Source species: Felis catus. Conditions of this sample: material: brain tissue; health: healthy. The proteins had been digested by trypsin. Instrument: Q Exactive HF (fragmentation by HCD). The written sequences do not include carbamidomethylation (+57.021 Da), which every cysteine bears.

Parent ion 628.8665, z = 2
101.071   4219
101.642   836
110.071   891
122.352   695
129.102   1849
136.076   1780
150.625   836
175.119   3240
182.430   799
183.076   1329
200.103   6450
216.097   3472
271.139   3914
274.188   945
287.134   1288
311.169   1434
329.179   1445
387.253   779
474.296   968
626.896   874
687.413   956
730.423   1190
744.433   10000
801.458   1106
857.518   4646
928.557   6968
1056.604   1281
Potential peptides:
1) LSQALGNVTVVR	near certain
Calculated monoisotopic mass: 1255.7248 Da; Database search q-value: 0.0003; Measured neutral mass: 1255.718 Da; Order not fixed by the main ion series: L1-S2, N7-V8, T9-V10
What each peak is:
  101.071 Imm-Q
  175.119 y1
  200.103 int QA
  216.097 int SQ
  271.139 int GNV
  274.188 y2
  287.134 int SQA
  311.169 b3-18
  329.179 b3
  474.296 y4
  687.413 y6
  744.433 y7
  857.518 y8
  928.557 y9
  1056.604 y10